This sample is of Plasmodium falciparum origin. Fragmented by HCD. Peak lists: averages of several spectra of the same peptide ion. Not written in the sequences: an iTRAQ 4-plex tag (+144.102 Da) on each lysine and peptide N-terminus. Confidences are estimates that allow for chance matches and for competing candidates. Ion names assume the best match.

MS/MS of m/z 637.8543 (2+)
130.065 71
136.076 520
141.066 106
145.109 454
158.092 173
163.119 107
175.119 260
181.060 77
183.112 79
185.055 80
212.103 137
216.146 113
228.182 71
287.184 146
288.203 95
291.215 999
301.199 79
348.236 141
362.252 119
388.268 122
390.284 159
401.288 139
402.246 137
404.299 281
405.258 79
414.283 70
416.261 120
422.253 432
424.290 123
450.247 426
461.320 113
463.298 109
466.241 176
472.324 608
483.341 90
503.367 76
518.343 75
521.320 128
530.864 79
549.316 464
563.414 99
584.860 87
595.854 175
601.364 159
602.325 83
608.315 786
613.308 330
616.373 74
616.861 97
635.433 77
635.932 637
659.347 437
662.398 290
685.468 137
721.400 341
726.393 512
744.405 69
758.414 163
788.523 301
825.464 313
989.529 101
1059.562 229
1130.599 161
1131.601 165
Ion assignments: 175.119 = y1 +R | 466.241 = y3 +YQ | 613.308 = y4 +F | 726.393 = y5 +L | 825.464 = y6 +V | 1059.562 = y8 +AY | 216.146 = b1 +A | 287.184 = b2 +A | 450.247 = b3 +Y | 549.316 = b4 +V | 662.398 = b5 +L | 158.092 = y1-NH3 | 422.253 = a3 | 521.320 = a4 | 136.076 = imm Y | 145.109 = cleaved tag
Proposed peptides: {"AAYVLFYQR": "99%"}
Modifications: only the fixed ones | Formula: C59[13C]3H91N14[15N]O14 | Intensity explained: 36% | Backbone bonds with an ion: 7 of 8 | Residues whose order the peaks leave open: Y7-Q8